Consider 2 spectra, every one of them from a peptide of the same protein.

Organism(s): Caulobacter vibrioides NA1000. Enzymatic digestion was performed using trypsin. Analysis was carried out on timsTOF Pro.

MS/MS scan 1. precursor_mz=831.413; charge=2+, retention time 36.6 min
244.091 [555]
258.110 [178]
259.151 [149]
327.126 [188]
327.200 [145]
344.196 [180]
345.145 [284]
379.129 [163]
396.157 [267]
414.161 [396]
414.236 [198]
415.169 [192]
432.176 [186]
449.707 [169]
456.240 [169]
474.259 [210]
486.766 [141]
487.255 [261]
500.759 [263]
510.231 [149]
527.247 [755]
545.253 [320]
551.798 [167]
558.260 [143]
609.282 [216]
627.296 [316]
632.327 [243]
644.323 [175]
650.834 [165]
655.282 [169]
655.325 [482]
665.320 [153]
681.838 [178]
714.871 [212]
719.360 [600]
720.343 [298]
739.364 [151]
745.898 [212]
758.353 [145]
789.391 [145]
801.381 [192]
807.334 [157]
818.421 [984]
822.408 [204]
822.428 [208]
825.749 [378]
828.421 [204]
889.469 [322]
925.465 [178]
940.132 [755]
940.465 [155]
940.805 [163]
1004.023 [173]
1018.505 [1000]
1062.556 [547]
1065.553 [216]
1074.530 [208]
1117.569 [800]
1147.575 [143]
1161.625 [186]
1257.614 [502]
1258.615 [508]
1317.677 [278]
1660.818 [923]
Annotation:
- 244.091: b2
- 327.126: b3-18
- 345.145: b3
- 414.161: b4-18
- 414.236: y4-18
- 432.176: b4
- 500.759: y10-18^2
- 527.247: b5-18
- 545.253: b5
- 627.296: b6-17
- 632.327: y6
- 644.323: b6
- 650.834: y13-17^2
- 719.360: y7
- 818.421: y8
- 822.408: parent-18^2
- 889.469: y9
- 925.465: b9-18
- 1018.505: y10
- 1117.569: y11
- 1317.677: y13
Interpretation: NETSIVEAVSAEDIGK 99%

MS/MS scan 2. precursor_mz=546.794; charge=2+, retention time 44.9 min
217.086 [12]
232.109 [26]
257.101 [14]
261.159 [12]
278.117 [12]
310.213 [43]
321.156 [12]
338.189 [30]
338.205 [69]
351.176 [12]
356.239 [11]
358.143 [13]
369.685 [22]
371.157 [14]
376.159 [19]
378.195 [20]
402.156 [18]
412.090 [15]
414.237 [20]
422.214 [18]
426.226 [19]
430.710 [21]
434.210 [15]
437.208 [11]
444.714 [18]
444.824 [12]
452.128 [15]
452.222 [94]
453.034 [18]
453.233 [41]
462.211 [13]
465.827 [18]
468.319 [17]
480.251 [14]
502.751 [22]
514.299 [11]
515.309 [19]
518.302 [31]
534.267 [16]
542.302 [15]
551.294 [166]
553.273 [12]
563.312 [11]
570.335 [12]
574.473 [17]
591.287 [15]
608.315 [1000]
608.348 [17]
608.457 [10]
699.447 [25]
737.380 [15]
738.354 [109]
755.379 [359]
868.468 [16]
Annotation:
- 261.159: int LF
- 310.213: a3
- 321.156: y2-17
- 338.205: b3
- 369.685: y6-17^2
- 378.195: y6^2
- 426.226: y7-17^2
- 452.222: y3
- 514.299: a5
- 534.267: y4-17
- 542.302: b5
- 551.294: y4
- 591.287: y5-17
- 608.315: y5
- 738.354: y6-17
- 755.379: y6
- 868.468: y7
Interpretation: [Gln->pyro-Glu]-QILFGVNYR 99%

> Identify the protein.
TonB-dependent receptor (CCNA_01830, A0A0H3CAE7).

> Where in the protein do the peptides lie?
NETSIVEAVSAEDIGK (72-87), QILFGVNYR (944-952).

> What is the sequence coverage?
The protein has 953 residues and they cover 25 of them (3%).